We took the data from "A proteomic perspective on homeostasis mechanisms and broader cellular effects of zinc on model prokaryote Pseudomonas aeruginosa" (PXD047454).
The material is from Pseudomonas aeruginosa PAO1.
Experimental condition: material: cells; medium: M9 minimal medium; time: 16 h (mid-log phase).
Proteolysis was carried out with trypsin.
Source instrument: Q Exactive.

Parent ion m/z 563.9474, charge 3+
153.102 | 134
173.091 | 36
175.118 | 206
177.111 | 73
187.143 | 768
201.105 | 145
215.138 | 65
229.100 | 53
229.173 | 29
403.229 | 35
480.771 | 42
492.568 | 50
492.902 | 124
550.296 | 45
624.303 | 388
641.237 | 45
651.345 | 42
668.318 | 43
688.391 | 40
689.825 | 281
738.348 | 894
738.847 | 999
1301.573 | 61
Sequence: TLPMFNEALTFVER, carrying a sodium ion in place of a proton (+21.982 Da) at an undetermined site
Conf.: 90%
Taxon: Pseudomonas aeruginosa
Measured neutral mass: 1688.820 Da
Peak assignments: 175.118 -> y1; 403.229 -> y3; 550.296 -> y4; 651.345 -> y5; 624.303 -> y10²⁺; 689.825 -> y11²⁺; 738.348 -> y12²⁺; 492.568 -> y12³⁺; 215.138 -> b2; 187.143 -> a2; 201.105 -> internal-PM-CO; 229.100 -> internal-PM; 641.237 -> internal-PMFNE[Cation:Na]; 738.847 -> y12²⁺ 13C